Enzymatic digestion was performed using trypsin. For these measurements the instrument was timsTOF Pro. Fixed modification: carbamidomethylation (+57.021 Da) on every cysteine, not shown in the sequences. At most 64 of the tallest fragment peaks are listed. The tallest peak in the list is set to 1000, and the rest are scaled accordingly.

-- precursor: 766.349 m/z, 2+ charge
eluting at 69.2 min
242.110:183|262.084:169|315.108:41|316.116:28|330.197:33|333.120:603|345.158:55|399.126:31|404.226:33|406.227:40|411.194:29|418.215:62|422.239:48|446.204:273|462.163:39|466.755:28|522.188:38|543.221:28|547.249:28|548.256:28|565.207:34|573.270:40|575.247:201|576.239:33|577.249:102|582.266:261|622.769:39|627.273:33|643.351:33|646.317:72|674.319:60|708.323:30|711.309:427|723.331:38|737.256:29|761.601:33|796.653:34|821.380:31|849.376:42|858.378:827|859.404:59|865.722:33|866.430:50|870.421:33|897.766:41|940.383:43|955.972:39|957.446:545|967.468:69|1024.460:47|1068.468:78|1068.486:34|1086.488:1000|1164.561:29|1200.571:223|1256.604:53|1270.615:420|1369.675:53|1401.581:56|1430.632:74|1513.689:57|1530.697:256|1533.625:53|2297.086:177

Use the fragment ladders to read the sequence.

Precursor m/z 766.349, charge 2+, neutral mass 1530.683 Da.

Stepping through the y ions from the C-terminus, beginning from water plus a proton (19.018):
y? 422.239: +403.221 = a gap (residues unknown)
y? 582.266: +160.027 = C(+57.02)
y? 711.309: +129.043 = E
y? 858.378: +147.069 = F
y? 957.446: +99.068 = V
y? 1086.488: +129.042 = E
y? 1270.615: +184.127 = maybe A + L/I; order not shown
y? 1430.632: +160.017 = C(+57.02)
Step from the final y ion to the whole peptide (MH+): 101.06 = T

In the b series, reading runs from the N-terminus and begins at a proton (1.007):
b2 262.084: +261.077 = maybe C(+57.02) + T, or M(+15.99) + N; order not shown
b3 333.120: +71.036 = A
b4 446.204: +113.084 = L/I
b5 575.247: +129.043 = E
b6 674.319: +99.072 = V
b7 821.380: +147.061 = F

So far the sequence reads TCALEVFEC[403.221 Da], with masses in place of the unread parts. Read L as L or I.

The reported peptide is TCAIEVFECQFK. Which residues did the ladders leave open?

- QFK: calculated 403.222, observed 403.221
The peptide's calculated mass is 1530.685 Da.

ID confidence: 0.99
Fragment matches: y3 (422.239); y4 (582.266); y5 (711.309); y6 (858.378); y7 (957.446); y8 (1086.488); y10 (1270.615); y11 (1430.632); b2 (262.084); b3 (333.120); b4 (446.204); b5 (575.247); b6 (674.319); b7 (821.380); y3-H2O (404.226); y8-H2O (1068.486); b3-H2O (315.108); a5 (547.249); a6 (646.317); int(CAI) (345.158); int(FECQ) (565.207)